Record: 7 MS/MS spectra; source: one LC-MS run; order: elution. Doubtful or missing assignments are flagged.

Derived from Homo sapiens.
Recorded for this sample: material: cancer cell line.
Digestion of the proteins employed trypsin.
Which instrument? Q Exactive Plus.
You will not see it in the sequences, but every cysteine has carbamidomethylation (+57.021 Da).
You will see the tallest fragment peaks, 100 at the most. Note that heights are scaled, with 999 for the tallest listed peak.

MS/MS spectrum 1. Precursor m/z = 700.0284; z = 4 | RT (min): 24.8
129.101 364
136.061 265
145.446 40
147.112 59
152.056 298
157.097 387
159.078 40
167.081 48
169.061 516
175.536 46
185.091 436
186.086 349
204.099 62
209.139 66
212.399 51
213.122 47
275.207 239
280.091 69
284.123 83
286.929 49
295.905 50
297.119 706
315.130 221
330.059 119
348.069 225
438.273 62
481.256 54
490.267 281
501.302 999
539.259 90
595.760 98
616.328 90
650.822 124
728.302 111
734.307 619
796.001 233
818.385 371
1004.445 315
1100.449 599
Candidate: EGQPS[+79.9663]PADEKGNDSDGEGESDDPEKK, probability 60% / EGQPSPADEKGNDS[+79.9663]DGEGESDDPEKK, probability 25%
Peak identities under the best match: 129.101 (y1-H2O), 147.112 (y1), 159.078 (a2), 169.061 (b2-H2O), 186.086 (internal-GQ), 275.207 (y2), 284.123 (internal-PAD), 297.119 (b3-H2O), 315.130 (b3), 501.302 (y4), 595.760 (y11²⁺), 616.328 (y5), 818.385 (y7), 1004.445 (y9)

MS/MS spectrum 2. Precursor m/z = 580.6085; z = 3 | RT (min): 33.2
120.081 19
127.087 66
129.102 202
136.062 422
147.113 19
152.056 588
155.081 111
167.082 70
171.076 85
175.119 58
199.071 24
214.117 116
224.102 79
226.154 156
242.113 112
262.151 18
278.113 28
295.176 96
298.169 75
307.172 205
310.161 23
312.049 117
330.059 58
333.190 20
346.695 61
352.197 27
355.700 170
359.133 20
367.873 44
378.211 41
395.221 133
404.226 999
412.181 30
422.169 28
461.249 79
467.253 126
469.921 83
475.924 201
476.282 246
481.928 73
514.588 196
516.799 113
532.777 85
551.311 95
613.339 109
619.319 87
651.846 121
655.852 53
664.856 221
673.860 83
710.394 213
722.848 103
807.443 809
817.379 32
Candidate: [-17.0265]-QSPGSTS[+79.9663]PKPPHTLSR, probability 98%
Peak identities: 127.087 (internal-PG-CO), 155.081 (internal-PG), 171.076 (a2), 175.119 (y1), 199.071 (b2), 224.102 (internal-SPG-H2O), 226.154 (internal-PK), 242.113 (internal-SPG), 262.151 (y2), 278.113 (b3-H2O), 298.169 (y5-H2O²⁺), 307.172 (y5²⁺), 346.695 (y6-H2O²⁺), 352.197 (internal-HTL), 355.700 (y6²⁺), 395.221 (y7-H2O²⁺), 404.226 (y7²⁺), 422.169 (b5-H2O), 476.282 (y4), 514.588 (y14³⁺), 516.799 (y9²⁺), 551.311 (y10-H3PO4²⁺), 613.339 (y5), 673.860 (y13-H3PO4²⁺), 710.394 (y6), 722.848 (y13²⁺), 807.443 (y7)

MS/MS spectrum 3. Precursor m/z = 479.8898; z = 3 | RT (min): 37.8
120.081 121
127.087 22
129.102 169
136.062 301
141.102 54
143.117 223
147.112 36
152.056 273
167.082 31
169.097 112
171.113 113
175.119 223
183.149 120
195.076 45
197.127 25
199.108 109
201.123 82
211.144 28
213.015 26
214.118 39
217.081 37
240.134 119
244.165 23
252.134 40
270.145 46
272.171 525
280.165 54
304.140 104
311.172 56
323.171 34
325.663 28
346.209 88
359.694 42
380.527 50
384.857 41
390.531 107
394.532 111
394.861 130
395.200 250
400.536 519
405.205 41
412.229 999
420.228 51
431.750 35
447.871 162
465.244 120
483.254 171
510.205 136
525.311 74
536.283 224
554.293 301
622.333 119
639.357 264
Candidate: TPAAAAAM[+15.9949]NLAS[+79.9663]PR, probability 99%
Peak identities: 141.102 (internal-PA-CO), 169.097 (internal-PA), 171.113 (a2), 175.119 (y1), 199.108 (b2), 214.118 (internal-AAA), 240.134 (internal-PAA), 252.134 (b3-H2O), 270.145 (b3), 272.171 (y2), 311.172 (internal-PAAA), 323.171 (b4-H2O), 412.229 (y4-H3PO4), 465.244 (b6-H2O), 483.254 (b6), 510.205 (y4), 525.311 (y5-H3PO4), 536.283 (b7-H2O), 554.293 (b7), 639.357 (y6-H3PO4)

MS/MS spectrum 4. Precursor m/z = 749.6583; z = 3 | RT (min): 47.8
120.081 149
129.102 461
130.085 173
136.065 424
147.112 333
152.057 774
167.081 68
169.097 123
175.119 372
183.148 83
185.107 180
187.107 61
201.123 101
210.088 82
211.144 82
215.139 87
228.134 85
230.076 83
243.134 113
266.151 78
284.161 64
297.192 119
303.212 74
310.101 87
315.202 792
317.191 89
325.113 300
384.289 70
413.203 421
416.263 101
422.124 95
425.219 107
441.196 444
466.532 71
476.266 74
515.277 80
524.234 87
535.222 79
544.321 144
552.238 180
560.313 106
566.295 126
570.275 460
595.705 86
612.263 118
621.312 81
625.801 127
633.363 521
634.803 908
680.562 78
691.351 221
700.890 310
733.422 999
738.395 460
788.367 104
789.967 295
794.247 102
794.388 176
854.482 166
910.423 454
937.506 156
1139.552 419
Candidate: [-17.0265]-QSLS[+79.9663]SADNLESDAQGHQVAAR, probability 35% / [-17.0265]-QS[+79.9663]LSSADNLESDAQGHQVAAR, probability 30% / [-17.0265]-QSLSS[+79.9663]ADNLESDAQGHQVAAR, probability 25%
Peak identities under the best match: 175.119 (y1), 284.161 (a3), 317.191 (y3), 416.263 (y4), 425.219 (y8-NH3²⁺), 544.321 (y5), 570.275 (y11²⁺), 625.801 (y12-H2O²⁺), 634.803 (y12²⁺), 691.351 (y13²⁺), 738.395 (y7), 937.506 (y9), 1139.552 (y11)

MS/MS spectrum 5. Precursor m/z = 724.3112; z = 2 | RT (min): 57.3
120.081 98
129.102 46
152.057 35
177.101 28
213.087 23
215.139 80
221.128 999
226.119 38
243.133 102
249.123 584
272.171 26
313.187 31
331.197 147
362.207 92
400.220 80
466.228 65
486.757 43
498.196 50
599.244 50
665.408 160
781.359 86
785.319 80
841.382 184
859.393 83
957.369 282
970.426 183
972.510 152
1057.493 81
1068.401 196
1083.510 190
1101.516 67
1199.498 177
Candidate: TFLEGDWTS[+79.9663]PSK, probability 98%
Peak identities: 120.081 (imm(F)), 129.102 (y1-H2O), 215.139 (internal-LE-CO), 221.128 (a2), 243.133 (internal-LE), 249.123 (b2), 313.187 (y3-H2O), 331.197 (y3), 362.207 (b3), 400.220 (y4-H3PO4), 498.196 (y4), 599.244 (y5), 785.319 (y6), 859.393 (y8-H3PO4), 957.369 (y8), 1068.401 (y9-H2O), 1101.516 (y10-H3PO4), 1199.498 (y10)

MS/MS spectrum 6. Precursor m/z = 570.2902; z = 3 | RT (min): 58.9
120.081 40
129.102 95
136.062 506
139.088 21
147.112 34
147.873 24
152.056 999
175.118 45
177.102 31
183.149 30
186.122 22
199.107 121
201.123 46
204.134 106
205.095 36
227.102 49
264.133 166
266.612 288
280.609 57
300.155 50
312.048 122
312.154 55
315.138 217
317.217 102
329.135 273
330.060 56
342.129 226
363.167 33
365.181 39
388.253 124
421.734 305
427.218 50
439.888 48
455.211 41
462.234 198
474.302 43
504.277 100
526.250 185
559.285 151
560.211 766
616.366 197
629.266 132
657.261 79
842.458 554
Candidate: TPS[+79.9663]PPPPIPEDIALGK, probability 95%
Peak identities: 129.102 (y1-H2O), 147.112 (y1), 186.122 (y2-H2O), 199.107 (b2), 204.134 (y2), 227.102 (internal-PE), 300.155 (internal-DIA), 317.217 (y3), 342.129 (internal-PED), 365.181 (b4-H3PO4), 388.253 (y4), 421.734 (y8²⁺), 455.211 (internal-IPED), 462.234 (b5-H3PO4), 526.250 (internal-PEDIA), 559.285 (b6-H3PO4), 560.211 (b5), 616.366 (y6), 629.266 (a6), 657.261 (b6), 842.458 (y8)

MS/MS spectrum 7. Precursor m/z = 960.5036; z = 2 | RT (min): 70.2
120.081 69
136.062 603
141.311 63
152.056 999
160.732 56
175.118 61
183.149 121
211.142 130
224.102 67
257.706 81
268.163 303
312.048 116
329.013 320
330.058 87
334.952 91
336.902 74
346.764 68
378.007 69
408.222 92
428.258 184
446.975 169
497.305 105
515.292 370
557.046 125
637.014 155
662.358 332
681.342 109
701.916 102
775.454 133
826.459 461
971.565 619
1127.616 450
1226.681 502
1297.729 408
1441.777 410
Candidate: GLPLGSAVSS[+79.9663]PVLFSPVGR, probability 75% / GLPLGSAVS[+79.9663]SPVLFSPVGR, probability 20%
Peak identities under the best match: 120.081 (imm(F)), 175.118 (y1), 183.149 (internal-LP-CO), 211.142 (internal-LP), 268.163 (b3), 428.258 (y4), 515.292 (y5), 662.358 (y6), 775.454 (y7), 826.459 (y17-H3PO4²⁺), 971.565 (y9), 1127.616 (y11-H3PO4), 1226.681 (y12-H3PO4), 1297.729 (y13-H3PO4), 1441.777 (y15-H3PO4)